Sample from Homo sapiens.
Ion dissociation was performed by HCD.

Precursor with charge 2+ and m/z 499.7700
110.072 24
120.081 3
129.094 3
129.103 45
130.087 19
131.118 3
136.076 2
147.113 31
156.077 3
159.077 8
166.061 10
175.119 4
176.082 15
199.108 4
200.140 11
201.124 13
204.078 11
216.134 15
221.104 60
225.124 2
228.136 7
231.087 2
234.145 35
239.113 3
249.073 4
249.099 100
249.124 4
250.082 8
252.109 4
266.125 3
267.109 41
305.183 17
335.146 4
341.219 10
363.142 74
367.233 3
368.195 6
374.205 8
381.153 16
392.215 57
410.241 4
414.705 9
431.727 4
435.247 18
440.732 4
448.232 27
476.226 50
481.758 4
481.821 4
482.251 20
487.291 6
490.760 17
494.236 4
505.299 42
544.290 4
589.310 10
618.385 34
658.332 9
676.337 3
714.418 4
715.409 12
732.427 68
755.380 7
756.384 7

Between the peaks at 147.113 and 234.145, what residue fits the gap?
Between the peaks lies a gap of 87.032, matching serine (S), for which the residue mass is 87.032.

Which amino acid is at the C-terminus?
Lysine, K.

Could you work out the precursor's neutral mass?
The expression (m/z − 1.00728) × 2 evaluates to 997.525 Da.

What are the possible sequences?
EHNLLSASK
Match probability: 99%

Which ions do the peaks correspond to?
H immonium (110.072), y1-H2O (129.103), y1-NH3 (130.087), y1 (147.113), internal SA (159.077), internal NL-CO (200.140), internal LS (201.124), y2-H2O (216.134), internal NL (228.136), y2 (234.145), a2 (239.113), b2-H2O (249.099), internal HN (252.109), b2 (267.109), y3 (305.183), internal NLL (341.219), b3-H2O (363.142), y4-H2O (374.205), b3 (381.153), y4 (392.215), y8^2 (435.247), b4-H2O (476.226), y5-H2O (487.291), precursor-H2O^2 (490.760), b4 (494.236), y5 (505.299), b5-H2O (589.310), y6 (618.385), b6-H2O (676.337), y7-H2O (714.418), y7 (732.427)

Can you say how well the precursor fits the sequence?
Compared with the calculated m/z (499.7669), the error amounts to +6.2 ppm.

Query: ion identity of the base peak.
Peak at m/z 249.099, assigned b2-H2O: the first 2 residues (EH), charge 1+ after loss of water.

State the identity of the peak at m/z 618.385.
mz=618.385; ion=y6; description=the last 6 residues (LLSASK), charge 1+